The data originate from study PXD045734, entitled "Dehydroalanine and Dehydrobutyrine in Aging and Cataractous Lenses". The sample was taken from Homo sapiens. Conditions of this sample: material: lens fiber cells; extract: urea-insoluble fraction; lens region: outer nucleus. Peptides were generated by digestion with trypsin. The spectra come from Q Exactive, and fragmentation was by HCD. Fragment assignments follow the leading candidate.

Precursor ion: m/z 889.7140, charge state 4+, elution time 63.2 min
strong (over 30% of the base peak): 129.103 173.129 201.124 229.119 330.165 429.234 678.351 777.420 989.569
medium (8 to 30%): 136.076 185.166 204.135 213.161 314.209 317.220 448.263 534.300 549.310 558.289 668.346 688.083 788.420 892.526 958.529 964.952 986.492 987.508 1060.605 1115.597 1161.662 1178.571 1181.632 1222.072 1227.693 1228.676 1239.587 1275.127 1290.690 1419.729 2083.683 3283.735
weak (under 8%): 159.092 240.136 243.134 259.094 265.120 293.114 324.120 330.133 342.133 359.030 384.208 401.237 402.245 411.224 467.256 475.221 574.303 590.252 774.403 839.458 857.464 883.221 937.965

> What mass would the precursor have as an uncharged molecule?
Using (m/z − 1.00728) × 4, the mass is 3554.827 Da.

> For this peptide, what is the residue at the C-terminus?
K, that is, lysine.

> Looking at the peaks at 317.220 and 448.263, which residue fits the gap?
With a residue mass of 131.040, methionine (M) matches the gap of 131.043.

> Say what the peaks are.
* 129.103 = y(1)-H2O
* 136.076 = Y immonium
* 173.129 = a(2)
* 185.166 = internal-VI-CO
* 201.124 = b(2)
* 204.135 = y(2)
* 213.161 = internal-VI
* 229.119 = internal-VE
* 243.134 = internal-IE
* 259.094 = internal-EE
* 265.120 = internal-TY
* 293.114 = internal-YE
* 317.220 = y(3)
* 330.165 = b(3)
* 401.237 = a(4)
* 411.224 = b(4)-H2O
* 429.234 = b(4)
* 448.263 = y(4)
* 475.221 = internal-ETMI
* 549.310 = y(5)
* 678.351 = y(6)
* 777.420 = y(7)
* 839.458 = b(8)-H2O
* 857.464 = b(8)
* 986.492 = b(9)
* 987.508 = b(18)++
* 989.569 = y(9)
* 1060.605 = y(10)
* 1161.662 = y(11)
* 1227.693 = b(11)
* 1239.587 = b(22)-H2O++
* 1275.127 = b(23)-H2O++
* 1290.690 = y(12)
* 1419.729 = y(13)

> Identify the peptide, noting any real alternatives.
TVEVVESIEKISTESIQTYEETAVIVETMIGK (confidence 99%)